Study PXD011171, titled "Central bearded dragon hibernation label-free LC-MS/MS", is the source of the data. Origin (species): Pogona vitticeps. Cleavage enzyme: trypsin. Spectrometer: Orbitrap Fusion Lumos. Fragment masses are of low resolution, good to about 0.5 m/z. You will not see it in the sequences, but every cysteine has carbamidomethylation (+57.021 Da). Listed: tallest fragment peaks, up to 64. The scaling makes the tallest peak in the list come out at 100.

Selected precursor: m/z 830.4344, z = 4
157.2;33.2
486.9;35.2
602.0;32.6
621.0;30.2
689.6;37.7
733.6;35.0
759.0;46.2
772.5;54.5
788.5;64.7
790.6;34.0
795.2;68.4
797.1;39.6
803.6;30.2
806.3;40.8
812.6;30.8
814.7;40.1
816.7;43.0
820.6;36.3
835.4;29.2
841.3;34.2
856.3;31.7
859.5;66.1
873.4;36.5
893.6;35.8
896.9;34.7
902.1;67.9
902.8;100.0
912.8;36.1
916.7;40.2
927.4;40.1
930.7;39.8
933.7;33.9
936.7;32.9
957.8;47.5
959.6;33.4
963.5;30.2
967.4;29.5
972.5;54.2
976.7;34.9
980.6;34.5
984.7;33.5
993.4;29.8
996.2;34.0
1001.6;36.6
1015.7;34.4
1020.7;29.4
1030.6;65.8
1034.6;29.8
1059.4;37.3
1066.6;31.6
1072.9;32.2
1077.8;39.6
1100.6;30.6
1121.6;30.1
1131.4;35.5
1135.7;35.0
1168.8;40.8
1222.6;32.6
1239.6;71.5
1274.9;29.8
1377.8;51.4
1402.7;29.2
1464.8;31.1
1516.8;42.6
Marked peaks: y8 820.6 | y9 +L 933.7 | y10 +P 1030.6 | y13 +PSY 1377.8 | y14 +S 1464.8 | y15++ +Q 797.1 | y17++ +PI 902.1 | y17+++ 602.0 | y23++ 1222.6 | b9 972.5 | b9++ 486.9 | b11 +PV 1168.8 | b12 +A 1239.6 | b13 +Y 1402.7 | b14 +N 1516.8 | b14++ 759.0
Matches: {"YSSNVRAPPPVAYNPIQSPSYPLAATKSQSK": "probable"}
Modifications: none; Elemental formula: C149H232N40O46; Monoisotopic mass: 3317.7044 Da; Error: +1.2 ppm; Explained intensity: 28%; Bonds covered: 12 of 30